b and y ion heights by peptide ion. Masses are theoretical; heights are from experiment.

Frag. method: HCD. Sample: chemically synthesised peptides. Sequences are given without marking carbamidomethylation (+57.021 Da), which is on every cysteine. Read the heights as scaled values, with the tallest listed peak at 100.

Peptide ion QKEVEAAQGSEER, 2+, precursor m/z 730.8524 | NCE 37
	175.12; 34 <y1>
	257.16; 8 <b2>
	304.16; 33 <y2>
	386.20; 24 <b3>
	433.20; 6 <y3>
	520.24; 9 <y4>
	577.26; 32 <y5>
	666.82; 5 <y12 2+>
	705.32; 26 <y6>
	776.35; 57 <y7>
	847.39; 95 <y8>
	976.43; 100 <y9>
	1075.50; 67 <y10>
	1204.54; 86 <y11>

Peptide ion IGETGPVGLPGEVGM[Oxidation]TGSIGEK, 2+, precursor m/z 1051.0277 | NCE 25
	147.11; 2 <y1>
	333.18; 7 <y3>
	446.26; 2 <y4>
	458.22; 2 <b5>
	533.29; 1 <y5>
	590.31; 2 <y6>
	639.31; 2 <y13 2+>
	654.35; 11 <b7>
	691.36; 4 <y7>
	711.37; 9 <b8>
	822.42; 16 <y17 2+>
	824.45; 40 <b9>
	850.93; 14 <y18 2+>
	895.42; 10 <y9>
	901.45; 9 <y19 2+>
	965.97; 3 <y20 2+>
	994.49; 9 <y10>
	1123.53; 2 <y11>
	1180.55; 4 <y12>
	1206.64; 4 <b13>
	1277.60; 100 <y13>
	1390.69; 7 <y14>
	1447.71; 24 <y15>
	1511.74; 1 <b16>
	1643.83; 5 <y17>
	1700.85; 2 <y18>
	1768.88; 1 <b19>

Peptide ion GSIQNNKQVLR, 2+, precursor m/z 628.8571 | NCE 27
	145.06; 3 <b2>
	175.12; 46 <y1>
	258.14; 24 <b3>
	288.20; 34 <y2>
	386.20; 10 <b4>
	387.27; 36 <y3>
	436.26; 9 <y7 2+>
	485.26; 5 <b9 2+>
	500.29; 62 <y8 2+>
	515.33; 51 <y4>
	556.83; 92 <y9 2+>
	600.35; 26 <y10 2+>
	614.29; 7 <b6>
	643.42; 34 <y5>
	742.38; 7 <b7>
	757.47; 37 <y6>
	870.44; 11 <b8>
	871.51; 100 <y7>
	969.51; 17 <b9>
	999.57; 64 <y8>
	1082.60; 21 <b10>

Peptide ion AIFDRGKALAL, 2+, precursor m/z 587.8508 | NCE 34
	132.10; 29 <y1>
	185.13; 61 <b2>
	203.14; 34 <y2>
	316.22; 2 <y3>
	332.20; 2 <b3>
	364.74; 4 <y7 2+>
	394.72; 9 <b7 2+>
	430.24; 28 <b8 2+>
	486.78; 28 <b9 2+>
	495.79; 9 <y9 2+>
	522.30; 9 <b10 2+>
	552.33; 6 <y10 2+>
	603.32; 5 <b5>
	660.35; 2 <b6>
	728.48; 6 <y7>
	788.44; 58 <b7>
	843.50; 9 <y8>
	859.48; 100 <b8>
	972.56; 26 <b9>
	990.57; 39 <y9>
	1043.60; 6 <b10>

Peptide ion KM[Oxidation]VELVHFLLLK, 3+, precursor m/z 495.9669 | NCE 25
	147.11; 58 <y1>
	260.20; 15 <y2>
	276.14; 2 <b2>
	373.28; 6 <y3>
	385.75; 77 <y6 2+>
	427.23; 52 <b7 2+>
	435.28; 5 <y7 2+>
	486.36; 14 <y4>
	491.83; 13 <y8 2+>
	500.77; 33 <b8 2+>
	504.25; 12 <b4>
	556.35; 5 <y9 2+>
	557.31; 61 <b9 2+>
	605.88; 33 <y10 2+>
	613.85; 100 <b10 2+>
	617.33; 34 <b5>
	633.43; 55 <y5>
	670.39; 37 <b11 2+>
	679.40; 80 <y11 2+>
	716.40; 42 <b6>
	770.49; 31 <y6>
	869.56; 8 <y7>

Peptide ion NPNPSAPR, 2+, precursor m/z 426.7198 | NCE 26
	175.12; 2 <y1>
	212.10; 36 <b2>
	264.15; 16 <y5 2+>
	272.17; 22 <y2>
	321.17; 4 <y6 2+>
	326.15; 7 <b3>
	343.21; 7 <y3>
	369.70; 25 <y7 2+>
	430.24; 9 <y4>
	527.29; 100 <y5>
	641.34; 16 <y6>
	738.39; 1 <y7>